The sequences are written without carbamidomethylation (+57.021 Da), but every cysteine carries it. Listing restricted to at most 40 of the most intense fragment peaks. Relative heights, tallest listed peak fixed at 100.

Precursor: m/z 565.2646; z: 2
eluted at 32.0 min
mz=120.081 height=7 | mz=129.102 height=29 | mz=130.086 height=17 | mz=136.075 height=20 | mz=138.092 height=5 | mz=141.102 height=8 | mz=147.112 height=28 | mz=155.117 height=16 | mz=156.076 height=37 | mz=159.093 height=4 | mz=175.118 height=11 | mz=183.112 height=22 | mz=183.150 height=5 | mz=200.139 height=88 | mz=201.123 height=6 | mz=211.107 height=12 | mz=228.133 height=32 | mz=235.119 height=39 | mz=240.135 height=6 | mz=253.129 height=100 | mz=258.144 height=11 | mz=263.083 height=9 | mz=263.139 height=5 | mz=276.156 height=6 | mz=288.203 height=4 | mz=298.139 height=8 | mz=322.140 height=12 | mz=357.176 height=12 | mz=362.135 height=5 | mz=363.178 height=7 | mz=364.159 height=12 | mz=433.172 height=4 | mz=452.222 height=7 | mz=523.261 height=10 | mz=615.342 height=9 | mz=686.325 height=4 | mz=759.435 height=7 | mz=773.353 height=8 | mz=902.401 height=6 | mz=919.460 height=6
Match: NLESYAAQPH [99%]
Mods: none
Calculated mass: 1128.5200 Da
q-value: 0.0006
Precursor neutral mass: 1128.515 Da
Specificity: one end was not made by the enzyme
Order taken from the database: N1-L2, A7-Q8
Identified fragments:
m/z 136.075: immonium Y
m/z 156.076: y1
m/z 200.139: a2
m/z 211.107: b2-NH3
m/z 228.133: b2
m/z 235.119: y2-H2O
m/z 253.129: y2
m/z 322.140: int. SYA
m/z 357.176: b3
m/z 363.178: y3-H2O
m/z 364.159: y3-NH3
m/z 452.222: y4
m/z 523.261: y5
m/z 686.325: y6
m/z 773.353: y7
m/z 902.401: y8

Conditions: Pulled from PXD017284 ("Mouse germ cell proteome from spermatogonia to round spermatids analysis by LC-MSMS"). The sample was prepared from Mus musculus. Conditions of this sample: material: male germ cells; fraction: fraction 1. Peptides were produced with trypsin as the protease. Instrument and fragmentation method: Q Exactive HF, HCD.